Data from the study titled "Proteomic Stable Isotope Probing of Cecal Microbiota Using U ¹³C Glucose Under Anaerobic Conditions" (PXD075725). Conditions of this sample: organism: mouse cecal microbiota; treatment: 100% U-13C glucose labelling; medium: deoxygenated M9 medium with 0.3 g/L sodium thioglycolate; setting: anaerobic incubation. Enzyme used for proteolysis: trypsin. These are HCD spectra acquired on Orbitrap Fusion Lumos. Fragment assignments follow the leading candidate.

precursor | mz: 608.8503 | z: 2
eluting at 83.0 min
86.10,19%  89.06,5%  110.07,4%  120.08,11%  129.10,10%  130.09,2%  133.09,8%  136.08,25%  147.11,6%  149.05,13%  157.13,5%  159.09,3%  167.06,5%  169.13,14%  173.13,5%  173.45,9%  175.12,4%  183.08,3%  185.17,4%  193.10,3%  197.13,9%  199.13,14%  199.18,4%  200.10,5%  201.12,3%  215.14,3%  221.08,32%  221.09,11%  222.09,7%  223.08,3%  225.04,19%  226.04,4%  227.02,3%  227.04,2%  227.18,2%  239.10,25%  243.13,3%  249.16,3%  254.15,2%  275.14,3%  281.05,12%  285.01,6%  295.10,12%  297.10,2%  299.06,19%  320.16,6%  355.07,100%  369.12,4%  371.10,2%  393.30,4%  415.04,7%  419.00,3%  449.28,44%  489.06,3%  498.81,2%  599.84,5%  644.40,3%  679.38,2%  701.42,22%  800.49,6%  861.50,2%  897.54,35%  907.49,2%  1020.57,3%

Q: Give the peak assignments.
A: 147.11 (y1 +K), 644.40 (y6), 701.42 (y7 +G), 800.49 (y8 +V), 897.54 (y9 +P), 449.28 (y9++), 498.81 (y10++ +V), 221.09 (b2 +YG), 320.16 (b3 +V), 129.10 (y1-H2O), 130.09 (y1-NH3), 193.10 (a2), 254.15 (internal-GVP), 86.10 (imm. L/I), 136.08 (imm. Y)

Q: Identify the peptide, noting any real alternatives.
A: YGVPVGPVLSTK - almost certain, 99%

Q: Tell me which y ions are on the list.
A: y1, y6, y7, y8, y9 and y10.

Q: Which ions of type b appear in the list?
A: b2 and b3.

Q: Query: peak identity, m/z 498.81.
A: Peak at m/z 498.81, assigned y10++: the last 10 residues (VPVGPVLSTK), charge 2+.

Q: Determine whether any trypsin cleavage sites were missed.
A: None present.